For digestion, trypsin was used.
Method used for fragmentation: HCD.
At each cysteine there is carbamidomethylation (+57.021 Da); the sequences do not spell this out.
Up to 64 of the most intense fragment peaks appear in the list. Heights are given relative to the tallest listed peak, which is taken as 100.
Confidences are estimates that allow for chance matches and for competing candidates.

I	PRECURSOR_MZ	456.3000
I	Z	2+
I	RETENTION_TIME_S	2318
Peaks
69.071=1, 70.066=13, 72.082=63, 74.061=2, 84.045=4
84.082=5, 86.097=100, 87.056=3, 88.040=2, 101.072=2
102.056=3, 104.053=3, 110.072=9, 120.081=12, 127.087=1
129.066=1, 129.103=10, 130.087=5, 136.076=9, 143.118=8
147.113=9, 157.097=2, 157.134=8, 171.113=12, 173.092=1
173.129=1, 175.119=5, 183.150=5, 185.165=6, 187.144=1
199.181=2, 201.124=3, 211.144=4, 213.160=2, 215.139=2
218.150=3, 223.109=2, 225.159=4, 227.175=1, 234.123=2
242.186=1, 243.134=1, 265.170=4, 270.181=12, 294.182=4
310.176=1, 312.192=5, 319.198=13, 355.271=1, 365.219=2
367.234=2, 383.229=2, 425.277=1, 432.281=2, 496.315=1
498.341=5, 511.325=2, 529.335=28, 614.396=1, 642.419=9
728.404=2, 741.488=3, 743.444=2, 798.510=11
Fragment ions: imm P (70.066); imm V (72.082); imm T (74.061); imm K-NH3 (84.082); imm L/I (86.097); y1-H2O (129.103); y1-NH3 (130.087); a2 (143.118); y1 (147.113); int. GV (157.097); b2 (171.113); int. TA (173.092); int. LP-CO (183.150); int. VL-CO (185.165); int. IT-CO (187.144); y2-NH3 (201.124); int. LP (211.144); int. VL (213.160); int. IT (215.139); y2 (218.150); a3 (242.186); y5²⁺ (265.170); b3 (270.181); int. PIT-H2O (294.182); int. PIT (312.192); y3 (319.198); int. GVLP (367.234); int. PITA (383.229); int. LPIT (425.277); y4 (432.281); y5-H2O (511.325); y5 (529.335); y6 (642.419); y7 (741.488); y8 (798.510)
Peptide candidates:
1. LGVLPITAK | confident
Mods: none; Elemental formula: C43H78N10O11; Theoretical neutral mass: 910.5852 Da; Share of listed intensity explained: 79%; Bonds covered: 8 of 8; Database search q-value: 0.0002; Measured neutral mass: 910.585 Da